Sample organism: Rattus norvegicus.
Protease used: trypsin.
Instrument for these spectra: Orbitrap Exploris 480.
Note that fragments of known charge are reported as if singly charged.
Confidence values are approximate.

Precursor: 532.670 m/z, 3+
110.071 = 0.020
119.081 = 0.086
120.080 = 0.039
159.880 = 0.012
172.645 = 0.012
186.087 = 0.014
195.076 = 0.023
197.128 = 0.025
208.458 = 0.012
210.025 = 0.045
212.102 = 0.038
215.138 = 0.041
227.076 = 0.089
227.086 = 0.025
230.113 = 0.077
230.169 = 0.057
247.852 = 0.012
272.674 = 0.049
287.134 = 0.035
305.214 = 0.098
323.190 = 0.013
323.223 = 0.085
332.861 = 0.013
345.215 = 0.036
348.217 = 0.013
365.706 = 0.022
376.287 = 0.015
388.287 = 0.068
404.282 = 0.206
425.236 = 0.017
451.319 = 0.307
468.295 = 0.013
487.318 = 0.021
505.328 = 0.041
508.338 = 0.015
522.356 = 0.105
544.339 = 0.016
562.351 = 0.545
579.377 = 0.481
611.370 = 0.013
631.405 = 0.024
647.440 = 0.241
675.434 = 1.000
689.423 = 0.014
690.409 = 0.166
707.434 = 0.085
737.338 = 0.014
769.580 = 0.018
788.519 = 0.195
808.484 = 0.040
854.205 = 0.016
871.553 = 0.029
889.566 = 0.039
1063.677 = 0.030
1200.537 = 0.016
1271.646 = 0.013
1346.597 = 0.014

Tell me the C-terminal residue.
It is lysine (K).

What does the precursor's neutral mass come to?
1594.988 Da, where the mass equals 3 times (m/z − 1.00728).

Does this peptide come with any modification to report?
Yes, the peptide carries a TMTpro tag on the N-terminus and a TMTpro tag on K10.

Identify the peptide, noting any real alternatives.
(+304.21)-VTGIITQGAK(+304.21) [0.99]

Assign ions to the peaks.
675.434  b(4)
562.351  b(3)
579.377  y(3)
451.319  y(1)
647.440  a(4)
404.282  b(1)
788.519  b(5)
690.409  y(4)-NH3
522.356  y(2)
305.214  tag ion
707.434  y(4)
230.113  int TQ
215.138  int IT
505.328  b(2)
808.484  y(5)
889.566  b(6)
212.102  int TQ-H2O
287.134  int TQG
871.553  b(6)-H2O
197.128  int IT-H2O
487.318  b(2)-H2O
544.339  b(3)-H2O
376.287  a(1)
689.423  y(4)-H2O
186.087  int QG

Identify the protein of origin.
EGF-like repeat and discoidin I-like domain-containing protein 3 (Edil3, A6I4M7), residues 387 to 396.